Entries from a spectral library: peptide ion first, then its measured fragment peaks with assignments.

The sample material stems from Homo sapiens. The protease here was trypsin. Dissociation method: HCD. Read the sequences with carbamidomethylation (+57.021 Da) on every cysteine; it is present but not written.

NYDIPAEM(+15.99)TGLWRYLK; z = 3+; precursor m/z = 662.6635
(120.081 6.2)
(129.102 9.8) y1-H2O
(130.086 6.4) y1-NH3
(136.076 34.2) imm. Y
(141.102 13.0) int(PA-CO)
(146.060 11.5)
(147.113 10.7) y1
(152.071 5.3)
(169.097 17.6) int(PA)
(188.070 5.6)
(191.081 4.9)
(201.123 14.8)
(228.061 4.2)
(233.092 18.6)
(250.119 69.4) a2
(260.196 4.5) y2
(261.087 22.4) b2-NH3
(266.113 7.6)
(278.114 47.8) b2
(279.096 3.9) int(YD)
(294.108 5.1)
(298.140 28.3) int(PAE)
(359.087 4.2)
(375.128 6.3) b3-H2O
(376.113 9.0) b3-NH3
(393.140 36.2) b3
(409.134 4.2)
(429.179 6.0)
(494.258 5.3)
(529.759 5.3)
(579.362 7.4) y4
(597.293 4.4)
(611.292 8.4)
(654.339 4.6)
(656.840 9.1) y10 2+
(667.833 4.9)
(692.355 7.3) y11 2+
(708.886 25.4) y12-CH4SO 2+
(731.882 6.9) y12-H2O 2+
(732.379 11.2) y12-NH3 2+
(732.887 20.8)
(740.884 99.7) y12 2+
(741.386 100.0) y12 2+ iso1
(765.436 10.0) y5
(768.425 4.7)
(781.435 6.0)
(789.929 3.9)
(797.427 12.0) y13 2+
(854.941 14.5) y14 2+
(935.556 8.3) y7
(936.545 4.3)
(941.462 6.4)
(951.539 14.0)
(1036.592 9.4) y8
(1037.582 5.0)
(1052.590 12.4)
(1119.634 4.0) y9-CH4SO
(1167.617 5.0)
(1183.625 10.8) y9
(1312.666 7.0) y10
(1334.668 7.4)
(1383.692 5.3) y11
(1480.759 7.3) y12
(1481.739 5.7)
Match probability: 95%

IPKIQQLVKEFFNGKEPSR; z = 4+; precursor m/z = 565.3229
(159.079 5.7)
(159.092 7.4)
(173.096 13.0)
(173.129 7.1)
(175.119 40.5) y1
(183.149 8.0) a2
(186.124 13.2)
(187.112 12.5)
(195.114 7.4)
(197.129 5.4)
(199.180 5.2)
(201.124 17.4)
(211.144 14.1) b2
(212.103 21.8)
(215.140 7.2)
(219.149 19.5)
(223.109 5.6)
(226.119 6.6)
(226.155 32.3)
(233.164 5.9)
(237.134 14.0)
(240.098 5.9)
(240.134 6.3)
(242.150 19.5)
(242.187 6.0)
(247.144 12.9)
(249.122 5.5)
(251.068 34.5)
(251.179 12.2)
(257.123 5.8)
(261.162 13.7)
(269.190 6.9)
(279.174 59.4)
(283.141 7.3)
(286.141 8.1)
(297.185 88.2)
(315.165 5.6) int(GKE)
(315.196 86.0)
(325.188 5.7)
(339.240 18.1) b3
(342.176 5.4) y3-NH3
(359.204 100.0) y3
(370.209 12.9) int(IQQ)
(450.274 5.9)
(467.297 5.5) int(PKIQ)
(470.236 7.2) y4-H2O
(471.294 12.9)
(488.246 54.3) y4
(511.308 6.5)
(552.276 5.5)
(616.338 13.5) y5
(651.359 5.2)
(670.349 5.6)
(673.367 41.2) y6
(708.447 6.1) b6
(741.393 7.5)
(770.384 6.1) y7-NH3
(787.407 30.4) y7
(807.517 7.6)
(904.471 5.9)
(934.480 19.3) y8
(1081.546 18.2) y9
(1210.575 23.5) y10
(1338.678 15.1) y11
Match probability: 98%

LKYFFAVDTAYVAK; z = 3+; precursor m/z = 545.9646
(102.055 12.4)
(103.055 6.0)
(110.072 17.6)
(120.081 100.0) imm. F
(129.102 72.0) y1-H2O
(130.065 9.2)
(130.086 14.5) y1-NH3
(136.076 70.6) imm. Y
(143.118 13.7) int(AV-CO)
(147.113 19.0) y1
(155.081 8.3) int(TA-H2O)
(159.092 7.2)
(169.097 5.3)
(171.113 6.3) int(AV)
(173.092 5.2) int(TA)
(175.119 17.3)
(183.149 12.5)
(199.072 9.6) int(DT-H2O)
(199.180 6.5)
(200.140 7.4) y2-H2O
(201.123 8.9) y2-NH3
(207.113 6.5) int(AY-CO)
(211.144 5.5)
(213.123 5.6)
(217.082 5.2) int(DT)
(218.150 28.2) y2
(219.113 6.6) int(FA)
(228.134 5.6)
(235.107 8.5) int(AY)
(235.143 6.8)
(240.134 5.1)
(242.186 8.8) b2
(270.109 23.2) int(DTA-H2O)
(282.145 8.5)
(283.144 17.3) int(YF-CO)
(288.118 12.4) int(DTA)
(300.154 5.1)
(311.139 17.0) int(YF)
(313.687 5.8)
(317.217 13.5) y3
(327.204 5.4)
(334.175 7.0) int(AYV)
(336.155 8.9) int(TAY)
(349.208 6.0)
(369.178 6.8)
(402.282 9.6)
(451.183 12.1) int(DTAY)
(458.208 11.1) int(YFF)
(467.226 5.6)
(480.282 13.7) y4
(517.311 9.3)
(529.243 7.3) int(YFFA)
(550.250 6.0)
(551.322 12.8) y5
(630.394 17.0)
(652.368 11.9) y6
(657.340 5.3)
(685.337 5.6)
(749.379 6.4) y7-H2O
(767.391 21.1) y7
(770.419 10.5) b6
(793.457 10.8)
(866.460 5.1) y8
(880.486 11.2)
Match probability: 99%

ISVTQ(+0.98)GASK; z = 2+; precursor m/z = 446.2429
(101.071 9.6) int(GA-CO)
(102.055 7.4)
(110.071 31.8)
(117.102 8.0)
(120.081 14.3)
(129.066 5.2) int(GA)
(129.102 34.0) y1-H2O
(130.086 13.8) y1-NH3
(133.043 6.7)
(136.076 12.2)
(141.066 11.7) int(AS-H2O)
(141.102 7.9)
(143.118 11.5)
(147.112 21.9) y1
(155.118 10.6)
(157.097 7.1)
(158.091 6.3)
(159.076 13.3) int(AS)
(159.112 11.6) int(SV-CO)
(167.081 6.8)
(169.097 7.1) int(SV-H2O)
(171.113 6.8)
(171.149 5.3)
(173.128 65.7) a2
(175.119 36.3)
(183.112 18.3) b2-H2O
(185.092 5.3)
(187.071 21.2) int(Q(+0.98)G)
(187.107 6.6) int(SV)
(201.123 55.6) b2
(216.134 6.2) y2-H2O
(221.129 10.6)
(231.097 6.1) int(TQ(+0.98))
(234.145 23.8) y2
(238.118 6.7)
(244.165 5.8)
(258.144 6.6)
(282.181 9.5) b3-H2O
(288.119 9.2) int(TQ(+0.98)G)
(301.187 8.3)
(305.182 9.7) y3
(308.665 24.4)
(335.148 7.4)
(360.028 10.4)
(362.203 37.0) y4
(387.199 7.0)
(413.742 8.3)
(448.234 14.4)
(473.235 7.2) y5-H2O
(491.245 20.4) y5
(519.270 22.5)
(527.243 6.1)
(574.283 5.5) y6-H2O
(592.293 66.4) y6
(616.322 17.2)
(631.322 17.5)
(633.323 5.4)
(644.345 8.2)
(673.349 5.7) y7-H2O
(691.361 61.9) y7
(703.352 7.6)
(760.383 12.1) y8-H2O
(778.393 100.0) y8
(791.351 15.7)
Match probability: 99%